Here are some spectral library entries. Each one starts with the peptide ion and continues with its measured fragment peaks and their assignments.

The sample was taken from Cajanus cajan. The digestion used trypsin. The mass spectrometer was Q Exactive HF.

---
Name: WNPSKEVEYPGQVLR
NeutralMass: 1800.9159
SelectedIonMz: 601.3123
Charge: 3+
mz: [669.404, 159.092, 759.415, 284.103, 136.076, 214.098, 832.468, 572.352, 1060.581, 961.510, 175.119, 1189.621, 170.060, 335.206, 816.403, 199.181, 130.065, 670.341, 975.485, 442.229, 283.140, 801.428, 216.135, 132.081, 515.331, 143.118, 313.187, 227.176, 548.319, 173.129, 301.129, 541.298, 652.379, 288.203, 751.908, 387.271, 187.087, 212.103, 302.553, 424.218, 201.102, 382.207, 185.093, 239.082, 833.401, 169.076, 725.327, 773.880, 751.406, 271.176, 157.097, 256.108, 201.124, 444.773, 659.865, 1171.612, 848.395, 197.070, 183.113, 171.113, 136.081, 970.460, 186.087, 719.896, 130.087, 155.082, 593.341, 355.160, 184.076, 229.118, 285.156, 226.119, 158.092, 659.360, 1317.713, 759.340, 195.114, 734.870, 852.427, 383.156, 1405.755, 1404.754, 874.440, 354.214, 213.123, 380.210, 555.324, 655.339, 513.302, 314.171, 589.331, 258.144, 240.135, 805.406, 370.246, 1088.571, 293.114, 953.431, 800.929, 312.155]
intensity: [1000, 508, 417, 368, 320, 315, 292, 288, 253, 250, 246, 215, 213, 184, 156, 141, 128, 113, 102, 99, 93, 91, 86, 84, 84, 77, 77, 75, 73, 69, 66, 65, 63, 61, 61, 59, 59, 56, 54, 53, 49, 49, 47, 45, 45, 43, 41, 40, 39, 37, 33, 23, 23, 23, 23, 23, 22, 22, 21, 21, 21, 20, 20, 20, 20, 20, 20, 20, 19, 19, 19, 18, 18, 18, 17, 17, 17, 17, 17, 16, 16, 16, 16, 16, 16, 15, 15, 15, 15, 15, 15, 15, 14, 14, 14, 14, 13, 13, 13, 13]
assignment: ["y6", "imm. W", null, "b2-NH3", "imm. Y", null, "y7", "y5", "y9", "y8", "y1", "y10", null, "y6²⁺", null, null, null, "int. PSKEVE", null, "int. PSKE", "int. PGQ", null, "int. SK", null, "y4", null, "int. PSK", null, null, null, "b2", "int. PSKEV", "y6-NH3", "y2", "y13²⁺ isotope", "y3", null, "int. NP", null, null, null, "int. PGQV", "int. PS", null, null, null, "b6-NH3", null, "y13²⁺", "y2-NH3", "int. PS-CO", null, "int. EV-CO", null, "y11²⁺ isotope", "y10-H2O", null, null, null, null, null, "b8", "int. GQ", null, null, "int. PG", null, null, null, "int. EV", "int. GQV", null, "y1-NH3", "y11²⁺", "y11", null, null, null, null, null, "y12 isotope", "y12", null, null, null, null, "y5-NH3", null, null, null, null, "int. KE", "int. KE-H2O", "b14-H2O²⁺", "y3-NH3", null, "int. EY", "b8-NH3", null, null]
Certainty: near certain

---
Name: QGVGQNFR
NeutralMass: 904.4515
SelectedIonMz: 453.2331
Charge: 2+
mz: [621.310, 168.077, 444.227, 720.379, 436.230, 777.400, 175.119, 604.284, 240.134, 564.289, 186.087, 169.061, 140.082, 268.129, 419.203, 322.187, 547.262, 158.092, 141.066, 267.145, 147.113, 566.268, 197.128, 402.177, 587.259, 305.161, 325.150, 662.354, 285.156, 130.086, 234.124, 215.139, 586.274, 283.103, 342.177, 324.166, 300.130, 546.276, 661.349, 447.198, 157.097, 239.150, 427.201, 703.352, 435.714, 570.229, 136.076, 222.124, 294.132, 685.340, 246.181, 632.276, 297.155, 157.109, 646.329, 190.098, 233.165, 226.082, 401.193, 436.197, 225.123, 731.356, 518.302, 435.222, 760.373, 388.256, 713.337, 384.168, 603.292, 145.061, 332.171, 398.165, 282.647, 759.403]
intensity: [1000, 391, 361, 313, 299, 249, 230, 222, 181, 156, 150, 142, 138, 137, 128, 127, 117, 90, 71, 63, 63, 63, 60, 60, 52, 52, 51, 46, 43, 40, 40, 37, 36, 30, 30, 30, 29, 27, 27, 26, 25, 25, 24, 24, 23, 21, 21, 15, 14, 14, 14, 14, 14, 14, 14, 13, 12, 12, 12, 12, 12, 11, 11, 11, 11, 11, 11, 11, 11, 11, 10, 10, 10, 10]
assignment: ["y5", "b2-H2O", "parent-H2O²⁺", "y6", "y3", "y7", "y1", "y5-NH3", null, "y4", "b2", "b2-NH3", null, "b3-NH3", "y3-NH3", "y2", "y4-NH3", "a2", null, "b3-H2O", null, "b6-H2O", null, null, null, "y2-NH3", "b4-NH3", null, "b3", null, null, null, null, null, "b4", "b4-H2O", "int. GQN", "y4-H2O", null, "int. GQNF", "int. GV", null, null, "y6-NH3", null, null, null, null, null, null, null, null, null, "y1-H2O", null, null, null, null, null, null, null, null, null, null, "y7-NH3", null, "b7-H2O", null, null, null, null, null, "y4²⁺", null]
Certainty: near certain

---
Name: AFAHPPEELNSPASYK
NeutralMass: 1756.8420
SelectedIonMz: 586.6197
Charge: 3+
mz: [879.395, 565.298, 453.198, 766.373, 191.118, 652.330, 427.208, 397.208, 750.355, 223.014, 256.129, 666.327, 324.156, 992.482, 749.346, 310.176, 147.113, 468.245, 283.153, 399.213, 238.119, 680.325, 209.104, 657.814, 130.086, 661.290, 356.171, 851.403, 425.203, 566.282, 1331.641, 169.097, 136.076, 219.113, 195.113, 748.361, 181.108, 325.150, 228.134, 356.145, 524.261, 141.102, 538.287, 227.102, 175.119, 244.166, 808.360, 401.180, 192.077, 391.199, 223.108, 634.320, 590.257, 235.119, 373.186, 478.228, 547.286, 202.082, 874.403, 174.087, 657.321, 136.087, 185.092, 602.256, 186.124, 157.061, 419.192, 164.082, 1234.592, 617.802, 732.325, 1313.636, 722.364, 532.252, 1315.632, 215.139, 662.311, 1314.618, 633.300, 608.799, 223.003, 197.128, 157.097, 862.427, 964.489, 1217.559, 731.338, 288.203, 437.206, 440.204, 488.216, 572.247, 439.191, 198.124, 263.113, 183.113, 1106.529, 254.114, 990.487, 427.179]
intensity: [1000, 984, 622, 618, 584, 536, 449, 436, 356, 323, 295, 285, 253, 252, 246, 237, 232, 220, 194, 193, 186, 185, 185, 176, 164, 153, 151, 149, 140, 140, 139, 136, 135, 127, 126, 125, 123, 116, 110, 107, 102, 98, 94, 93, 90, 86, 86, 83, 80, 80, 80, 80, 80, 79, 79, 76, 75, 75, 75, 72, 71, 47, 46, 46, 46, 46, 45, 45, 43, 43, 40, 39, 38, 38, 37, 37, 37, 37, 37, 36, 36, 36, 35, 34, 33, 33, 32, 31, 31, 30, 29, 29, 29, 28, 28, 28, 28, 28, 28, 27]
assignment: ["b8", "y5", "int. PPEE", "y7", "a2", "y6", "b4", "y3", "b7", null, "int. SPA", "y12²⁺", "int. PPE", "b9", "y7-NH3", "y2", "y1", "y4", "y5²⁺", "a4", "int. SPA-H2O", "int. PPEELN", "int. AH", "y12-NH3²⁺", "y1-NH3", null, "int. FAH", "a8", null, "int. PPEEL", "y12", "int. PA", "imm. Y", "b2", "int. PP", "y7-H2O", "int. AH-CO", null, "int. LN", "int. PEE", "b5", "int. PA-CO", null, "int. PE", null, null, null, null, null, null, null, "y6-H2O", null, "int. HP", null, null, "y5-H2O", "int. NS", null, "int. NS-CO", "y12-H2O²⁺", null, "int. SP", null, null, null, "int. PASY", null, "y11", "y11²⁺", null, "y12-H2O", "a7", null, "y12-NH3 isotope", null, null, "y12-NH3", null, "y11-H2O²⁺", null, null, "int. SP-CO", "y8-NH3", "a9", "y11-NH3", null, null, null, "b8²⁺", null, null, null, null, null, null, "b10", null, "y9-H2O", null]
Certainty: near certain